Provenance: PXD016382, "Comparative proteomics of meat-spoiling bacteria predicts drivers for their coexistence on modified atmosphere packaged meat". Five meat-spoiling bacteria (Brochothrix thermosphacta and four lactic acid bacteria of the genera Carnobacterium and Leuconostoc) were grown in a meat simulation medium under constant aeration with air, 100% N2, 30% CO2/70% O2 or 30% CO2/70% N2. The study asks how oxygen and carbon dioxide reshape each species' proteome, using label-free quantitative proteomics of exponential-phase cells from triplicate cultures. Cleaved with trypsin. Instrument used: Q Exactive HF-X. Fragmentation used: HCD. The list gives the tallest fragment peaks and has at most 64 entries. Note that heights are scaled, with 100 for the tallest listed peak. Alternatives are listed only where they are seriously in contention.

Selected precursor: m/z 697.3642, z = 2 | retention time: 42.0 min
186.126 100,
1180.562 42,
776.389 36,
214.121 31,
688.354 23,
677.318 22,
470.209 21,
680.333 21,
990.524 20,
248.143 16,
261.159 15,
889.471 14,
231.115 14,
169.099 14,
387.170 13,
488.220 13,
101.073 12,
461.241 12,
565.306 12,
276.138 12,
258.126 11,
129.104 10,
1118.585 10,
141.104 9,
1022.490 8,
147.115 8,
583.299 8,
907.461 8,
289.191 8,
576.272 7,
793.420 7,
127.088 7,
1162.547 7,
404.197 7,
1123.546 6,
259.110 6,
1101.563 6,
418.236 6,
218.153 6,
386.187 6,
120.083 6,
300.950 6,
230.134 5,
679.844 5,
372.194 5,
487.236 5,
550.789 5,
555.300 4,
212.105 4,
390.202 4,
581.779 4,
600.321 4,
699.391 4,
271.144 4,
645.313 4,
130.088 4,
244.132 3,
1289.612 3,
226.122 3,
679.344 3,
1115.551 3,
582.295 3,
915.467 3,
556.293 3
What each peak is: 147.115 -> y(1)+ +K | 261.159 -> y(2)+ +N | 390.202 -> y(3)+ +E | 461.241 -> y(4)+ +A | 576.272 -> y(5)+ +D | 677.318 -> y(6)+ +T | 776.389 -> y(7)+ +V | 889.471 -> y(8)+ +I | 990.524 -> y(9)+ +T | 1118.585 -> y(10)+ +Q | 276.138 -> b(2)+ +QF | 404.197 -> b(3)+ +Q | 129.104 -> y(1)-H2O+ | 130.088 -> y(1)-NH3+ | 244.132 -> y(2)-NH3+ | 372.194 -> y(3)-H2O+ | 1101.563 -> y(10)-NH3+ | 550.789 -> y(10)-H2O++ | 258.126 -> b(2)-H2O+ | 259.110 -> b(2)-NH3+ | 386.187 -> b(3)-H2O+ | 387.170 -> b(3)-NH3+ | 487.236 -> b(4)-H2O+ | 488.220 -> b(4)-NH3+ | 600.321 -> b(5)-H2O+ | 699.391 -> b(6)-H2O+ | 915.467 -> b(8)-H2O+ | 1115.551 -> b(10)-H2O+ | 101.073 -> a(1)+ | 248.143 -> a(2)+ | 688.354 -> precursor-H2O++ | 120.083 -> immonium F
Assignment: QFQTIVTDAENK
Probability correct: 0.99
Molecular formula: C60H96N16O22
Intensity explained: 46%
Precursor neutral mass: 1392.714 Da
Order not shown by the fragments: Q1-F2
Likely interfering peptide: NVGTDNIDFEAAK/2 at m/z 697.34, with 214.121 -> b(2)+ | 218.153 -> y(2)+ | 271.144 -> b(3)+ | 289.191 -> y(3)+ | 418.236 -> y(4)+ | 565.306 -> y(5)+ | 680.333 -> y(6)+ | 793.420 -> y(7)+ | 907.461 -> y(8)+ | 1022.490 -> y(9)+ | 1123.546 -> y(10)+ | 1180.562 -> y(11)+